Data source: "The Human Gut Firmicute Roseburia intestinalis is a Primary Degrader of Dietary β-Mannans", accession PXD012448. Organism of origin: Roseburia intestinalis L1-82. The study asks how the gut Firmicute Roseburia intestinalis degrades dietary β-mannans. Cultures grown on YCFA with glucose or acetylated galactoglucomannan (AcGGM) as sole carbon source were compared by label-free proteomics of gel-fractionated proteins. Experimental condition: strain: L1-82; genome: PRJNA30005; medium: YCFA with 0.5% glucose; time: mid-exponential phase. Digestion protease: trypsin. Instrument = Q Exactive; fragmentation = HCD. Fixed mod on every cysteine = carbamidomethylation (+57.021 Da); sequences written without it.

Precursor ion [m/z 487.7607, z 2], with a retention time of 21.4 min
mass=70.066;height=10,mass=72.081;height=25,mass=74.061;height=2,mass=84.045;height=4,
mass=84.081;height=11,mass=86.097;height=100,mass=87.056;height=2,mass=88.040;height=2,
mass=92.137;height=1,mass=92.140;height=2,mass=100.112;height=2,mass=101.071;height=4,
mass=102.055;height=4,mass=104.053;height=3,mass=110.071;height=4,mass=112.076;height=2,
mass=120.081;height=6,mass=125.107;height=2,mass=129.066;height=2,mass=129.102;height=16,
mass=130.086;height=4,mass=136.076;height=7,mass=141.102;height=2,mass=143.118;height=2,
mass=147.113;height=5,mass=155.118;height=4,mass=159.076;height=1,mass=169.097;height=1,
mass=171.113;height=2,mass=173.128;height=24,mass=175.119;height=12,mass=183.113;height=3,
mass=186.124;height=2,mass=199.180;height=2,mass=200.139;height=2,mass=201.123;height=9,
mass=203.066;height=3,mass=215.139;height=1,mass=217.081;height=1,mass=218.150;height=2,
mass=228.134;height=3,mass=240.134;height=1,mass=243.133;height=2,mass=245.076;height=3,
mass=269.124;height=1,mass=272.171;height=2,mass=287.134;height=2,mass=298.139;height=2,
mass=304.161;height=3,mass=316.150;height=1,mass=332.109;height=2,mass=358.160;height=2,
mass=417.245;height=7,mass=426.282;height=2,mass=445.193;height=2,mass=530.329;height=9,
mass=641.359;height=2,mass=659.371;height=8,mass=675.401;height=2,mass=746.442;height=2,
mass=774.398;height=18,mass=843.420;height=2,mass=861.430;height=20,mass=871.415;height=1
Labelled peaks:
| m/z | ion |
|---|---|
| 84.045 | Imm-E-H2O |
| 86.097 | Imm-L/I |
| 88.040 | Imm-D |
| 102.055 | Imm-E |
| 173.128 | a2 |
| 175.119 | y1 |
| 183.113 | b2-H2O |
| 201.123 | b2 |
| 203.066 | int(SD) |
| 215.139 | int(EL-CO) |
| 217.081 | int(DE-CO) |
| 243.133 | int(EL) |
| 245.076 | int(DE) |
| 287.134 | y2-NH3 |
| 298.139 | b3-H2O |
| 304.161 | y2 |
| 316.150 | b3 |
| 332.109 | int(SDE) |
| 358.160 | int(DEL) |
| 417.245 | y3 |
| 445.193 | b4 |
| 530.329 | y4 |
| 641.359 | y5-H2O |
| 659.371 | y5 |
| 774.398 | y6 |
| 843.420 | y7-H2O |
| 861.430 | y7 |
Candidate peptides:
1) LSDELIER: 99%
Calculated monoisotopic mass: 973.5080 Da
Precursor mass error: -1.2 ppm
Matched intensity: 63%
Cleavages seen: 7 of 7
Neutral mass: 973.507 Da